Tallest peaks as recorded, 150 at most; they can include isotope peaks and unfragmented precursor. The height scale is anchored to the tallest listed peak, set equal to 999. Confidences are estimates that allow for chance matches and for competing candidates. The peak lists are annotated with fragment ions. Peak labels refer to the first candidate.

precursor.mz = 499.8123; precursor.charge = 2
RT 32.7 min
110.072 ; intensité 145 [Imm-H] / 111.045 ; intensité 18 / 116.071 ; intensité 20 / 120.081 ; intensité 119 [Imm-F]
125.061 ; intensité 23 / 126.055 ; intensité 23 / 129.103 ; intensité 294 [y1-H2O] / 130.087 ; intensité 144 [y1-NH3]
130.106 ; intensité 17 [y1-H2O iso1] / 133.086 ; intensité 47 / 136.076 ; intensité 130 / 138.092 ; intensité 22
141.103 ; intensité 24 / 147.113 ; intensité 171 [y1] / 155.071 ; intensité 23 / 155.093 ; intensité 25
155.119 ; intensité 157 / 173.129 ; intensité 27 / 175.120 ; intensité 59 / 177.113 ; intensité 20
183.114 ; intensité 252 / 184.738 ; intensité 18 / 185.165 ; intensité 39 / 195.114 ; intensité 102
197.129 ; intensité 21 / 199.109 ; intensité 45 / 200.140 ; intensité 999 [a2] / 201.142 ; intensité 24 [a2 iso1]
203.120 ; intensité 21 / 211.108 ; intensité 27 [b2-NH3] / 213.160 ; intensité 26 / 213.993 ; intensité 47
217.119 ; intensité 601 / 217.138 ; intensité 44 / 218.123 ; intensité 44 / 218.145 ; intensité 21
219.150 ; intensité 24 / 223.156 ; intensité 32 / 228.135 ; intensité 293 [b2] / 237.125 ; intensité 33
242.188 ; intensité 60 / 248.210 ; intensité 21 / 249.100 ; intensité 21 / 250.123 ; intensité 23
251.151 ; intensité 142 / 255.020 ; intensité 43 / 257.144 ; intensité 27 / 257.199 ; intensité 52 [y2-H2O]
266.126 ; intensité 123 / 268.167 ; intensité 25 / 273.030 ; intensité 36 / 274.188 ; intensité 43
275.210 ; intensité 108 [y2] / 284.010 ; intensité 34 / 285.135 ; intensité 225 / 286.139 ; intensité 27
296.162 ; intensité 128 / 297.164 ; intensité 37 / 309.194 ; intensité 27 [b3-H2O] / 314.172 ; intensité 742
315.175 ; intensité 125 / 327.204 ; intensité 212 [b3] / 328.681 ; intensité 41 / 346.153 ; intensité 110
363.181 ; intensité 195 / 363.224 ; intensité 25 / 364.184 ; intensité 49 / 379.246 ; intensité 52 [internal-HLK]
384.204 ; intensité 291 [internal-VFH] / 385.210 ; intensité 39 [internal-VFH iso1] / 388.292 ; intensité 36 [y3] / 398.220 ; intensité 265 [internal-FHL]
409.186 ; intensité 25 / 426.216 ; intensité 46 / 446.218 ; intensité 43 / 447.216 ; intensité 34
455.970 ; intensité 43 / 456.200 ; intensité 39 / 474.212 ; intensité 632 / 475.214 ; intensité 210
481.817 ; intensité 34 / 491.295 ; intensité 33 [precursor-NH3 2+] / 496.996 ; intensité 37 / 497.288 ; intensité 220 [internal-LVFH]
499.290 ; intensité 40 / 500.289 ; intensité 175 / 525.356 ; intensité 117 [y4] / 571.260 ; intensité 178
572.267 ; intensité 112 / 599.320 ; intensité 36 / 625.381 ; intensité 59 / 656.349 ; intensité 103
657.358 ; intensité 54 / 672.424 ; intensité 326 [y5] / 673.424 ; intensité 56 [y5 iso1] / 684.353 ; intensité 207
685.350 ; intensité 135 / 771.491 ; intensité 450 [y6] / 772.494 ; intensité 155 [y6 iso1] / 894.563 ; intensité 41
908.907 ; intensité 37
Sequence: NLVFHLKK
Probability: 99%
Elemental formula: C48H79N13O10
Calculated mass: 997.6073 Da
Share of listed intensity explained: 41%
Bonds covered: 6 of 7
Organism: Homo sapiens
Observed mass: 997.610 Da

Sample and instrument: The material is from Homo sapiens. Protease for the digest: trypsin. Fragment ions were generated by HCD.